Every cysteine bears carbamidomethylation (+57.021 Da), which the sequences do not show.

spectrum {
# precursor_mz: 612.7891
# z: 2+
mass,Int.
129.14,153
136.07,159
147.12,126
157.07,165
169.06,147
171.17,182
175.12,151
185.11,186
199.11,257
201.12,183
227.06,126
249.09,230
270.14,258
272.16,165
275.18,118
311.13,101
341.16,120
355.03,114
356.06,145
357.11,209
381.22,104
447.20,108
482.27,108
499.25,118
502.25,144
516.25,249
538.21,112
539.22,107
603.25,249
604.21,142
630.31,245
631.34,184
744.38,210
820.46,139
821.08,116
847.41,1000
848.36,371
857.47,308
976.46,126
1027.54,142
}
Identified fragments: 175.12 = y1 | 272.16 = y2 | 516.25 = y4 | 603.25 = y5 | 847.41 = y7 | 976.46 = y8 | 249.09 = b2 | 157.07 = y1-H2O | 499.25 = y4-NH3 | 447.20 = a4 | 848.36 = y7 iso1
Match: M[Oxidation]TEPFSPFPR (confident)
Bond coverage: 6 of 9
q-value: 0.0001
Source protein: Extracellular solute-binding protein, family 5 (Tery_1920, Q113Z9)
Location: 171-180

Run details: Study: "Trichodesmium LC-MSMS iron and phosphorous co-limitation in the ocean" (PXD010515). organism=Trichodesmium erythraeum IMS101. Experimental condition: strain: IMS101. The protein sample was treated with trypsin for digestion. Instrument = Orbitrap Fusion. Fragment m/z values are accurate only to about 0.5.